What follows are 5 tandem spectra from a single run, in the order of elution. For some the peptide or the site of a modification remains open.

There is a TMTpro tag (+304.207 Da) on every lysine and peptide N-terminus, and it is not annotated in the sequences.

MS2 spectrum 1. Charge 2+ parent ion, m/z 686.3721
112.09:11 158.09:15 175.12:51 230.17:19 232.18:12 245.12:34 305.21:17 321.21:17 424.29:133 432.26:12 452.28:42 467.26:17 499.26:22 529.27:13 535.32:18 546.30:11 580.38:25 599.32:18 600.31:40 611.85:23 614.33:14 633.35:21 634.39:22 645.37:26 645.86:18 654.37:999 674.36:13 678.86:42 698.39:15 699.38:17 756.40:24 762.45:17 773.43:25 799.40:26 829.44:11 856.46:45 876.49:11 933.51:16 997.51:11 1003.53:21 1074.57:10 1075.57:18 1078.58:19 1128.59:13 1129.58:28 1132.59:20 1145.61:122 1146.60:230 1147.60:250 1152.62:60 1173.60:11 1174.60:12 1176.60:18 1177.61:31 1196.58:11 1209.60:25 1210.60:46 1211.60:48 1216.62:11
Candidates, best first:
#1 FM(+15.99)VQNGLSR, good
Bond coverage: 7 of 8
Labelled peaks: precursor-CH4SO 2+ 654.37; a1 424.29; y1 175.12; y8-CH4SO 856.46; b1 452.28; y2-NH3 245.12; y7 773.43; y7-NH3 756.40; b3-CH4SO 634.39; b2 599.32; b2-CH4SO 535.32; tag ion 305.21; b4-CH4SO 762.45; b6-CH4SO 933.51; y1-NH3 158.09; b3 698.39; y5-NH3 529.27; y6 674.36; y4 432.26; y5 546.30; b5-CH4SO 876.49; b6 997.51; immonium R-NH3 112.09

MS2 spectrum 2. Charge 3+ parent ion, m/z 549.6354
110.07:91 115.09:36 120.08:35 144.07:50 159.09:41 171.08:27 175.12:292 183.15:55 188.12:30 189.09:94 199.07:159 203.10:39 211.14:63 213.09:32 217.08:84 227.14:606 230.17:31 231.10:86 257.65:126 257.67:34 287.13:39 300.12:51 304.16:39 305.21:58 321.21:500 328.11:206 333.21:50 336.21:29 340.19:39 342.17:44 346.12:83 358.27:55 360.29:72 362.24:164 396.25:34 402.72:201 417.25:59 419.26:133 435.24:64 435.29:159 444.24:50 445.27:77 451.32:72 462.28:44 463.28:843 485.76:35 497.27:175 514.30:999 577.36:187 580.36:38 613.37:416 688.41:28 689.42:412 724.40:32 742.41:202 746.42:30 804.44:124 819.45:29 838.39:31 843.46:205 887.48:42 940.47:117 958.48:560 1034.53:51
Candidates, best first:
#1 GTP(+15.99)LDTEVPLER, fair
Labelled peaks: y4 514.30; b2 463.28; int(P(+15.99)L) 227.14; y8 958.48; y5 613.37; b4 689.42; y1 175.12; int(DTE-H2O) 328.11; y7 843.46; y6 742.41; y4-NH3 497.27; b1 362.24; a2 435.29; int(DT-H2O) 199.07; y4 2+ 257.65; b5 804.44; y8-H2O 940.47; int(DT-CO) 189.09; int(TE) 231.10; int(DT) 217.08; int(DTE) 346.12; b2-H2O 445.27; int(PL) 211.14; y3 417.25; tag ion 305.21; int(PL-CO) 183.15; b7 1034.53; int(P(+15.99)LD) 342.17; b6-H2O 887.48; int(TE-CO) 203.10; y2 304.16; y2-NH3 287.13; int(PLE) 340.19; y6-H2O 724.40; int(TE-H2O) 213.09

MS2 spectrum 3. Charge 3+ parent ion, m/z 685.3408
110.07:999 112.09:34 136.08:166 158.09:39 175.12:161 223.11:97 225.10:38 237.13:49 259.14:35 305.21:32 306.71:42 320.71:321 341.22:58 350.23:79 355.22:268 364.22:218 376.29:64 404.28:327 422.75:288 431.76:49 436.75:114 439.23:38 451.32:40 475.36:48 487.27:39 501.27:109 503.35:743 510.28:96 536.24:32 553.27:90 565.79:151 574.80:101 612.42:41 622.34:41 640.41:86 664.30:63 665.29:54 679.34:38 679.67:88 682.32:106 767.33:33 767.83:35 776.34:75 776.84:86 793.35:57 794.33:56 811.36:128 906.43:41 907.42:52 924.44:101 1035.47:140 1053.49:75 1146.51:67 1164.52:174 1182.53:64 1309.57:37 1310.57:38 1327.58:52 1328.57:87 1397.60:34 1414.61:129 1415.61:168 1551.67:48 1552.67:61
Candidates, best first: no reliable match

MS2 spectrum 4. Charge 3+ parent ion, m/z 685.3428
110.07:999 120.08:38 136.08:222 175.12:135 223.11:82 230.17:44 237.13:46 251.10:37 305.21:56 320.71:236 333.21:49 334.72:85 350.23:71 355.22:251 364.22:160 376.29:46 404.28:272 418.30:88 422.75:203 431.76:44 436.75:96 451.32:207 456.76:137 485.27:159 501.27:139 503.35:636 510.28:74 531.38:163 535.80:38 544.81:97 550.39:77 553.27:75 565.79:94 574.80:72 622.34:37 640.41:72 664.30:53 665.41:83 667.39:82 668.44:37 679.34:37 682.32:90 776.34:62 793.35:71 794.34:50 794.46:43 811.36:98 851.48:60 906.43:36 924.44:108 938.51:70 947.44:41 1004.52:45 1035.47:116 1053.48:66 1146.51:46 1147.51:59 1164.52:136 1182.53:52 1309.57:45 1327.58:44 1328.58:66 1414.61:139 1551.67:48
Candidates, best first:
#1 VVHS(-18.01)YEELEENYTR, fair
#2 VVHSYE(-18.01)ELEENYTR, speculative
The doubt is over which residue is modified.
Labelled peaks, assuming the first: immonium H 110.07; b2 503.35; b1 404.28; b4 2+ 355.22; b3 2+ 320.71; immonium Y 136.08; y11 1414.61; b6 2+ 501.27; y9-H2O 1164.52; y1 175.12; y8-H2O 1035.47; y7 924.44; y6 811.36; b5 2+ 436.75; b7 2+ 565.79; y5 682.32; y4 553.27; b3 640.41; y6-H2O 793.35; y8 1053.48; y10-H2O M+1 1328.58; y12 2+ 776.34; tag ion 305.21; y5-H2O 664.30; y9 1182.53; y6-NH3 794.34; y12 1551.67; a1 376.29; int(VH) 237.13; y10-H2O 1327.58; precursor-H2O 3+ 679.34; b8 2+ 622.34; y7-H2O 906.43

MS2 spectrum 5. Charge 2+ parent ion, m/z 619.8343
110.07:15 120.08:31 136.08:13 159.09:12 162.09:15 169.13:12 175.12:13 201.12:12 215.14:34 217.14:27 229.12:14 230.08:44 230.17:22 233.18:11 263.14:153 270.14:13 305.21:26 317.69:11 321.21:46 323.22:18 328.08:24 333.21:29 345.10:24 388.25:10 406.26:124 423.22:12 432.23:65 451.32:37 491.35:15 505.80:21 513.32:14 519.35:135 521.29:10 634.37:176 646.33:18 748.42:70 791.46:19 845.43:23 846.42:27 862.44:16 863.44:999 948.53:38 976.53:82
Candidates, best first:
#1 TLDNDIML, firm
Bond coverage: 6 of 7
Labelled peaks: b5 863.44; b3 634.37; y2 263.14; b2 519.35; b1 406.26; b6 976.53; b4 748.42; int(DN) 230.08; a6 948.53; b5-NH3 846.42; tag ion 305.21; int(DND) 345.10; b5-H2O 845.43; a2 491.35; int(LD) 229.12; int(LD-CO) 201.12

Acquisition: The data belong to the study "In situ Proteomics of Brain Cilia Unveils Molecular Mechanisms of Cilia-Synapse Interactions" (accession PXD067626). Organism of origin: Mus musculus. Recorded for this sample: extract: streptavidin-enriched biotinylated proteins; fraction: fraction 2. Protein digestion was performed with trypsin. Fragmentation = HCD.